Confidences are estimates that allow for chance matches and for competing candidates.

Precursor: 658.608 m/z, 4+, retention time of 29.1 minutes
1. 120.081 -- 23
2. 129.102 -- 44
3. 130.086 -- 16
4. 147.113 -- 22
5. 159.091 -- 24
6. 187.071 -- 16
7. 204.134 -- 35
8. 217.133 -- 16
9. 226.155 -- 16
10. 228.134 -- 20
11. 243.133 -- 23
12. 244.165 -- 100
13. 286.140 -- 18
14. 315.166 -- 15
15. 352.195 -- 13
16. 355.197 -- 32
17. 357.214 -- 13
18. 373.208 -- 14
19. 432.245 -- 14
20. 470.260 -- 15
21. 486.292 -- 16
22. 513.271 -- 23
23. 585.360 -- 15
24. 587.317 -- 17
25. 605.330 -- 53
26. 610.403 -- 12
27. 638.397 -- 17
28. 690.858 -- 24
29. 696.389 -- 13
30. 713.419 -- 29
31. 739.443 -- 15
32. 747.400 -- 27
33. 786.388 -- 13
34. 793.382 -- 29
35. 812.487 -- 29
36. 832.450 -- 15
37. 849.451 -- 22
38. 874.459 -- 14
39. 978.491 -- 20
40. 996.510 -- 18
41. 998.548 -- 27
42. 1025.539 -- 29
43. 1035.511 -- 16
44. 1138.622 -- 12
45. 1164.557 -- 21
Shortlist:
1) TVRPAITDNGLIGDLVDNHVVVEGK (90%)
Chemical formula: C114H191N33O38
Monoisotopic mass: 2630.4028 Da
Matched intensity: 37%
Backbone bonds with an ion: 10 of 24
Observed mass: 2630.403 Da
Annotated peaks:
- 129.102: y1-H2O
- 130.086: y1-NH3
- 147.113: y1
- 204.134: y2
- 286.140: int(IGD)
- 315.166: y3-H2O
- 432.245: y4
- 513.271: b10++
- 610.403: a6
- 638.397: b6
- 690.858: y13++
- 739.443: b7
- 747.400: y14++
- 832.450: y16++
- 978.491: y9-H2O
- 996.510: y9
- 1025.539: b10
- 1138.622: b11

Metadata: Conditions of this sample: material: biological traces on historical clothing; extract: SDS-PAGE single band, trypsin digest. Digestion of the proteins employed trypsin. The peptides were measured on Orbitrap Astral.